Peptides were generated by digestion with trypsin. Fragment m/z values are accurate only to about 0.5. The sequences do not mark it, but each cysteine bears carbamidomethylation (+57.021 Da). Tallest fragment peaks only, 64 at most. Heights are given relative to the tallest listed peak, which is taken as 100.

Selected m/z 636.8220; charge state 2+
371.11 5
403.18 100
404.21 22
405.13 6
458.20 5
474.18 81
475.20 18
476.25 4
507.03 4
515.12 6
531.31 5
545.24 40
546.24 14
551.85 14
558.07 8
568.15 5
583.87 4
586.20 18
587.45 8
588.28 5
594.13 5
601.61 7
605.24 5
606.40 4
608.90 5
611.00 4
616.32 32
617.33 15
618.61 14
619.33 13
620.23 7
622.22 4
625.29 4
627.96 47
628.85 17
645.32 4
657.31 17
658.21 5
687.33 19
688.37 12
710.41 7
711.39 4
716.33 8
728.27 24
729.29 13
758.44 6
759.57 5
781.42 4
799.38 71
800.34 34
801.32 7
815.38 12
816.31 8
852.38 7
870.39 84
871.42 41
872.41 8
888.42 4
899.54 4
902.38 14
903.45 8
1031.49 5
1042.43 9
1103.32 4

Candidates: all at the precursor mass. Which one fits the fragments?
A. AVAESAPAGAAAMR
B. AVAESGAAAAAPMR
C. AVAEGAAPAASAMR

Option B. b and y ions that find a matching peak: 7 for A, 19 for B and 6 for C.

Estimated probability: 99%
Fragment ions:
403.18	y(3)
870.39	b(11)
474.18	y(4)
799.38	b(10)
627.96	precursor-18^2+
871.42	b(11) isotope
545.24	y(5)
800.34	b(10) isotope
616.32	y(6)
728.27	b(9)
404.21	y(3) isotope
687.33	y(7)
586.20	b(7)
475.20	y(4) isotope
657.31	b(8)
617.33	y(6) isotope
902.38	y(10)
551.85	y(12)^2+
546.24	y(5) isotope
729.29	b(9) isotope
815.38	y(9)
903.45	y(10) isotope
710.41	b(9)-18
852.38	b(11)-18
515.12	b(6)
758.44	y(8)
568.15	b(7)-18
458.20	b(5)
658.21	b(8) isotope
371.11	b(4)
1031.49	y(11)
781.42	b(10)-18
711.39	b(9)-18 isotope